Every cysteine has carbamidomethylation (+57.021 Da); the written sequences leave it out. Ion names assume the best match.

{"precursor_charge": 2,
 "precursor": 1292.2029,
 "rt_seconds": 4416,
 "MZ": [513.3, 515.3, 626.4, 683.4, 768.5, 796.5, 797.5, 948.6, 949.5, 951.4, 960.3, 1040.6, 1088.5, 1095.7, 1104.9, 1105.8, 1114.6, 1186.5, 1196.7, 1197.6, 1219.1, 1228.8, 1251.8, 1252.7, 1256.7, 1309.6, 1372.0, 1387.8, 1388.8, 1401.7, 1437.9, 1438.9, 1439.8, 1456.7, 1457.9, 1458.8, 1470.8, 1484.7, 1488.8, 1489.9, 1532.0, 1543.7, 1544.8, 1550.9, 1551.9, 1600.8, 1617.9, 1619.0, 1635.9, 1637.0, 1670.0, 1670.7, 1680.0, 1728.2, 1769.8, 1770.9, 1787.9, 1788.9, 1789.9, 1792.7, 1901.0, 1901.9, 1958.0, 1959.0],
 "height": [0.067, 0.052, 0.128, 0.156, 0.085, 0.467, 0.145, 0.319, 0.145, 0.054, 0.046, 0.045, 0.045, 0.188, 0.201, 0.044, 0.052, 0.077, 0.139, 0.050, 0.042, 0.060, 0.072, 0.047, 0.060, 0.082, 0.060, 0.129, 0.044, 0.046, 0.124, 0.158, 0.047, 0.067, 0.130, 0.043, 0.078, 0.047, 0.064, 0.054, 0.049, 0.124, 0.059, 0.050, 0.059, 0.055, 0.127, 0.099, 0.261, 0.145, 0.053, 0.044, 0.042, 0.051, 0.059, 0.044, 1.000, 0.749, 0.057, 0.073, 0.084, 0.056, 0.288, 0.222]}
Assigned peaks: 948.6: y8 | 1095.7: y9 | 1196.7: y10 | 1309.6: y11 | 1456.7: y12 | 1543.7: y13 | 1787.9: y15 | 1901.0: y16 | 1958.0: y17 | 1104.9: y19++ | 513.3: b4 | 626.4: b5 | 683.4: b6 | 796.5: b7 | 1040.6: b9 | 1387.8: b12 | 1488.8: b13 | 1635.9: b14 | 1219.1: b21++ | 1438.9: y12-H2O | 1256.7: b11-H2O | 1470.8: b13-H2O | 1617.9: b14-H2O | 768.5: a7 | 797.5: b7 M+1 | 949.5: y8 M+1 | 1197.6: y10 M+1 | 1388.8: b12 M+1 | 1489.9: b13 M+1 | 1544.8: y13 M+1 | 1619.0: b14-H2O M+1 | 1637.0: b14 M+1 | 1788.9: y15 M+1 | 1901.9: y16 M+1 | 1959.0: y17 M+1
Proposed peptide: LVYHLGLPFSFLTFPYVEEAIK (prob. 99%)
Mods: none
Calculated monoisotopic mass: 2582.3825 Da
Explained intensity: 78%
Bond coverage: 12 of 21
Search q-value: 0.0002
Protein match: Selenoprotein P (SELENOP, P49908)
Protein's organism: Homo sapiens
Precursor neutral mass: 2582.391 Da

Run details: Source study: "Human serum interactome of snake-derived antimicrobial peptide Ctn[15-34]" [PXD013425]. Origin (species): Homo sapiens. The proteins underwent trypsin digestion. Fragment spectra were generated by CID and measured on LTQ Orbitrap Velos. Low-resolution MS/MS; allow 0.5 m/z on fragment masses.